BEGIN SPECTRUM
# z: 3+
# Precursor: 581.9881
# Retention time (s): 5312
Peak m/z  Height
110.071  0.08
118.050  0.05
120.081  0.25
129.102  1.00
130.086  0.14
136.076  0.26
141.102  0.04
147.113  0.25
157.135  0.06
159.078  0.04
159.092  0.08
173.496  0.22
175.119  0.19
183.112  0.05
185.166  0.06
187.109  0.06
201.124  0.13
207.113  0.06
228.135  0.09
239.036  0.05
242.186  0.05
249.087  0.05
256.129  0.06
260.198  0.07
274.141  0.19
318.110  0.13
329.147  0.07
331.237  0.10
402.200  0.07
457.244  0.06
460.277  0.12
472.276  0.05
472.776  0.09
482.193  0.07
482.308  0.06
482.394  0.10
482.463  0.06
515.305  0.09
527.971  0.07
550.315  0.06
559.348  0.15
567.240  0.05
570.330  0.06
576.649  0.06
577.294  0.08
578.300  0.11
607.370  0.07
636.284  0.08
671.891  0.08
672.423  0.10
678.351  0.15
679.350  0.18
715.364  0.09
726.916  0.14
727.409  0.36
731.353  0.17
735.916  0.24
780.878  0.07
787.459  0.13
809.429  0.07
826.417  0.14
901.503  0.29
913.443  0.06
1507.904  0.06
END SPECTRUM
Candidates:
1) SK[Carboxymethyl]QEALKNDLVEALK (likely)
Precursor neutral mass: 1742.942 Da
Annotation:
147.113: y1
260.198: y2
331.237: y3
460.277: y4
559.348: y5
672.423: y6
787.459: y7
901.503: y8
515.305: y9 2+
607.370: y11 2+
671.891: y12 2+
735.916: y13 2+
274.141: b2
402.200: b3
715.364: b6
129.102: y1-H2O
130.086: y1-NH3
242.186: y2-H2O
726.916: y13-H2O 2+
727.409: y13-NH3 2+
256.129: b2-H2O
329.147: internal QEA

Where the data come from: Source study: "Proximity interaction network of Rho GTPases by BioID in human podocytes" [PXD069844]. Derived from Homo sapiens. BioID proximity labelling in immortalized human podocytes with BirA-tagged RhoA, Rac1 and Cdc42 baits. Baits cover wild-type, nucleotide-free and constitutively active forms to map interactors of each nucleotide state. Conditions of this sample: material: immortalized podocytes, streptavidin pulldown; treatment: BioID bait Cdc42; genotype: wild type. Digestion of the proteins employed trypsin. For these measurements the instrument was Orbitrap Fusion.